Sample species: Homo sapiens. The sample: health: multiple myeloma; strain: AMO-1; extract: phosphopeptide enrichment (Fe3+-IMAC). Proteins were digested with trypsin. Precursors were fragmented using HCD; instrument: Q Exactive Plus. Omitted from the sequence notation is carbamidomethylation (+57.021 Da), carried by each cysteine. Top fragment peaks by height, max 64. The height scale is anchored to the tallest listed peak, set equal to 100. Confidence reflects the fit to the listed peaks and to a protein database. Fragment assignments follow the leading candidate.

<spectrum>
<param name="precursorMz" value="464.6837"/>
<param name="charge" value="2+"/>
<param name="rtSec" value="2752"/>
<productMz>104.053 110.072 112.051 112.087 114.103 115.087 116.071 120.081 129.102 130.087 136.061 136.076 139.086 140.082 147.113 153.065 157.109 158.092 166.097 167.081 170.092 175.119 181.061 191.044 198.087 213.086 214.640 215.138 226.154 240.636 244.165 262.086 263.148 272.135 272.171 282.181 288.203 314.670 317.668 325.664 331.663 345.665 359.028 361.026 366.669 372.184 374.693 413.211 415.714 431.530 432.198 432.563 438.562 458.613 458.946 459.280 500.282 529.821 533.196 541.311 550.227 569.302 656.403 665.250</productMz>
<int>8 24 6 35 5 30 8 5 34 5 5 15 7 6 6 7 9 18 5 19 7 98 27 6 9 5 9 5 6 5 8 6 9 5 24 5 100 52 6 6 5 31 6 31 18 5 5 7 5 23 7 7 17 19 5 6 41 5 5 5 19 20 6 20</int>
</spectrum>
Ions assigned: y1 = 175.119, y2 = 288.203, y4 = 500.282, b2 = 262.086, y1-H2O = 157.109, y1-NH3 = 158.092, y5-H3PO4 = 569.302, b2-CH4SO = 198.087, Imm-M = 104.053, Imm-R-NH3 = 112.087
Candidate: NM(ox)S(ph)PDLR (prob. 95%)
Mods: oxidation on M2 and phosphorylation on S3
Formula: C33H58N11O16PS
Calculated monoisotopic mass: 927.3521 Da
Explained intensity: 35%
Cleavages seen: 4 of 6
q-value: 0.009
Protein: Gamma-adducin (ADD3, Q9UEY8)
Location: 40-46
Protein's organism: Homo sapiens
Precursor neutral mass: 927.353 Da
Order not shown by the fragments: N1-M2, P4-D5